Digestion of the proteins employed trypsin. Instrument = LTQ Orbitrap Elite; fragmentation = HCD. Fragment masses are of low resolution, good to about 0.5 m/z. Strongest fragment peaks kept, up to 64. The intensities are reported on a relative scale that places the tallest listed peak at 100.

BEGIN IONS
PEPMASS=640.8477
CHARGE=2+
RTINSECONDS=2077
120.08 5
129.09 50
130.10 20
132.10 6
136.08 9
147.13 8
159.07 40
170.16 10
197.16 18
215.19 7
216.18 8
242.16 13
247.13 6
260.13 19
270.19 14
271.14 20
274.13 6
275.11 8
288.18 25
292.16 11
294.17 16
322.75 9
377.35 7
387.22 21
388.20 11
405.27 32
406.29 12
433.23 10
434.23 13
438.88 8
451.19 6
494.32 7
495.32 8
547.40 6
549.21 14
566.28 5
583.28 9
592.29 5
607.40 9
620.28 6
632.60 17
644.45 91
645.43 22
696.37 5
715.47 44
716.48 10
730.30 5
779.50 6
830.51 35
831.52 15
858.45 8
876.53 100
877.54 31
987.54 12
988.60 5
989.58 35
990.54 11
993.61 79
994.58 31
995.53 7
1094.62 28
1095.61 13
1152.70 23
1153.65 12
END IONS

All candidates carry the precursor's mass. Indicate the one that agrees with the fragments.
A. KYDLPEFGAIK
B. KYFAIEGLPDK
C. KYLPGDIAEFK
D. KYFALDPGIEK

Choose C, KYLPGDIAEFK. Series b and y, matched ions: 7 for A, 7 for B, 14 for C and 6 for D.

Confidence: confident
Assignments: {"120.08": "imm F", "129.09": "y1-H2O", "136.08": "imm Y", "147.13": "y1", "274.13": "b2-H2O", "275.11": "b2-NH3", "292.16": "b2", "294.17": "y2", "377.35": "a3", "387.22": "b3-H2O", "405.27": "b3", "438.88": "y8(2+)", "494.32": "y4", "495.32": "y9(2+)", "607.40": "y5", "779.50": "y7", "876.53": "y8", "877.54": "y8+i", "987.54": "b9", "988.60": "b9+i", "989.58": "y9", "990.54": "y9+i", "1152.70": "y10", "1153.65": "y10+i"}